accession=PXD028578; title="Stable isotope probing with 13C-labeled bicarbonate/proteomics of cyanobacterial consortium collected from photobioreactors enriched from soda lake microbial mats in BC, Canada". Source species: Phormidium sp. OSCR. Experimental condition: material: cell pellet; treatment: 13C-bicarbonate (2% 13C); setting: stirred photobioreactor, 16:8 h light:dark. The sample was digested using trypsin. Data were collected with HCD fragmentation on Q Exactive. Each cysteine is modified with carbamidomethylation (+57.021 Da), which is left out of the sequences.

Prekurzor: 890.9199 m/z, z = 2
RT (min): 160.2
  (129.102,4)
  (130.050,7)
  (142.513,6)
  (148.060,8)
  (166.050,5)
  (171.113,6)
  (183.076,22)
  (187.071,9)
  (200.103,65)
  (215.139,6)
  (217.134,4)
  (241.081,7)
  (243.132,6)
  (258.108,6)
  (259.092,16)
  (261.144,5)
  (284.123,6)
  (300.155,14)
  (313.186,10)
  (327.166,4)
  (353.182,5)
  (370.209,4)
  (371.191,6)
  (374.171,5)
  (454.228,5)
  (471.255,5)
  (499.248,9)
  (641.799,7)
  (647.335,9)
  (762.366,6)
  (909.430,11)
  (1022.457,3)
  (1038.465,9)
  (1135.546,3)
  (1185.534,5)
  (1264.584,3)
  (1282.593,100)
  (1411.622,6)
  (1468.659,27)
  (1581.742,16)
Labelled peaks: y(1)-H2O at 130.05; y(1) at 148.06; int. LG at 171.11; b(2)-NH3 at 183.08; int. GE at 187.07; b(2) at 200.10; int. TL at 215.14; y(2)-H2O at 243.13; y(2) at 261.14; int. GEP at 284.12; int. LGE at 300.16; b(3) at 313.19; b(4)-NH3 at 353.18; b(4) at 370.21; int. EPF at 374.17; a(5) at 471.26; b(5) at 499.25; y(10)++ at 641.80; y(5) at 647.34; y(6) at 762.37; y(7) at 909.43; y(8) at 1038.47; y(9) at 1185.53; y(10)-H2O at 1264.58; y(10) at 1282.59; y(11) at 1411.62; y(12) at 1468.66; y(13) at 1581.74
Peptide: AQLGEPFEFDRETLE
Confidence: 99%
Alternative assignments: none
Chemical formula: C79H117N19O28; Error: -3.5 ppm; Cleavages seen: 11 of 14; Precursor neutral mass: 1779.825 Da; Specificity: one end was not made by the enzyme; Stretches of unproven order: A1-Q2, R11-T13